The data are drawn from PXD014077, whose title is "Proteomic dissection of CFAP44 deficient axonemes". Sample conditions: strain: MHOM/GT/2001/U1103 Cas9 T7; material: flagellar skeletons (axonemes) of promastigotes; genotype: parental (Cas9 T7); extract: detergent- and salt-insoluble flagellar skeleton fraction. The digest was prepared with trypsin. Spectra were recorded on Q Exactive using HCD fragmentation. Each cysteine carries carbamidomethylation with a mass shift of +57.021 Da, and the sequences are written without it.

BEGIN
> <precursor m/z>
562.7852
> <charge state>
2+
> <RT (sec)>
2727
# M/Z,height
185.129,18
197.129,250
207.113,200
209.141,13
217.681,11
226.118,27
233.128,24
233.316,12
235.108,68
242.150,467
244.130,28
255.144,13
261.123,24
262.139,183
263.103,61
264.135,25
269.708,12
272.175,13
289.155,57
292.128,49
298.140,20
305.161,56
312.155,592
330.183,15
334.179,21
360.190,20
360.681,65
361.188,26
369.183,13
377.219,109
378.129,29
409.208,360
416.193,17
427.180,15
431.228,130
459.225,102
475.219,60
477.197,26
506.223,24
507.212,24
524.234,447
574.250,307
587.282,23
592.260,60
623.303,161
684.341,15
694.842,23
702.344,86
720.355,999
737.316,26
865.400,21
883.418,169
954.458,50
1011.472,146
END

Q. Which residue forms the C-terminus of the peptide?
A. K (lysine).

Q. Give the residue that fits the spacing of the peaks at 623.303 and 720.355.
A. It works out to 97.052, which fits proline (P) (residue mass 97.053).

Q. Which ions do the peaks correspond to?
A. 262.139: y(2), 409.208: y(3), 524.234: y(4), 623.303: y(5), 312.155: y(5)^2, 720.355: y(6), 360.681: y(6)^2, 883.418: y(7), 954.458: y(8), 1011.472: y(9), 242.150: b(3), 244.130: y(2)-H2O, 506.223: y(4)-H2O, 507.212: y(4)-NH3, 702.344: y(6)-H2O, 865.400: y(7)-H2O, 197.129: internal PV, 207.113: internal AY-CO, 233.128: internal YP-CO, 235.108: internal AY, 261.123: internal YP, 263.103: internal DF, 292.128: internal GAY, 360.190: internal YPV, 378.129: internal DFD, 431.228: internal AYPV, 459.225: internal PVDF, 475.219: internal YPVD, 477.197: internal VDFD, 574.250: internal PVDFD

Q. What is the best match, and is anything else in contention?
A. IGAYPVDFDK
Reliability: 99%